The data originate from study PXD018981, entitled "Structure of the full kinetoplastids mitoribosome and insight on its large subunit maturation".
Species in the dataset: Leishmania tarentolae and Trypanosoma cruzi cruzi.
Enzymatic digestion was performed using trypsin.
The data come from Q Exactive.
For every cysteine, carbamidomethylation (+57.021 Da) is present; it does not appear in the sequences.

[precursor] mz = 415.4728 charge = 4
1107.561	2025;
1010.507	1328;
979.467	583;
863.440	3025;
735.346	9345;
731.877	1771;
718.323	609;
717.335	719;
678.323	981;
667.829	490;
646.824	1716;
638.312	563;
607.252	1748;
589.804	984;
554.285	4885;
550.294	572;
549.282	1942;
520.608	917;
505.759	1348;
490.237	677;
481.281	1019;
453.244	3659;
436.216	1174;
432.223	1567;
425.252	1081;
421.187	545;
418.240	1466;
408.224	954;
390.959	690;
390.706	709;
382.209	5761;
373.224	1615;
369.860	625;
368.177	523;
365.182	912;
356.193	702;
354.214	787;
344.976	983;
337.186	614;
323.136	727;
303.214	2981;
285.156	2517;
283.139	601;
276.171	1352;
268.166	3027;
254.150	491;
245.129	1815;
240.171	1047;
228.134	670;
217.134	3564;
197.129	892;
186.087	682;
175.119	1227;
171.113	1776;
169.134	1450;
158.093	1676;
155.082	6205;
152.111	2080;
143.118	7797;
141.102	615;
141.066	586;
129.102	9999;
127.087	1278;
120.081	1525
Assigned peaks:
y(2)	303.214
y(2)^2	152.111
y(3)	418.240
y(4)	549.282
y(5)	678.323
y(6)	735.346
y(6)^2	368.177
y(7)	863.440
y(7)^2	432.223
y(8)	1010.507
y(8)^2	505.759
y(9)	1107.561
y(9)^2	554.285
y(9)^3	369.860
y(10)^2	589.804
y(11)^2	646.824
y(13)^2	731.877
y(14)^3	520.608
y(14)^4	390.706
b(2)	197.129
b(3)	254.150
b(5)	481.281
y(1)-18	129.102
y(6)-18	717.335
y(6)-17	718.323
y(11)-17^2	638.312
a(2)	169.134
internal-PGI	268.166
internal-NAP	283.139
internal-GIN	285.156
internal-GINA	356.193
internal-PFK	373.224
internal-PGIN	382.209
internal-PGINA	453.244
imm F	120.081
y(14)^4 iso1	390.959
Top hit: VPGINAPFKGEMDRK
Estimated confidence: 99%
PTMs: none
Precursor mass error: +0.7 ppm
Share of listed intensity explained: 64%
Bonds covered: 13 of 14
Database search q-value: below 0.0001
Protein: Enoyl-CoA hydratase/isomerase domain-containing protein (LtaPh_3633800, A0A640KUU3)
Residues: 213-227
Organism: Leishmania tarentolae
Residues whose order the peaks leave open: R14-K15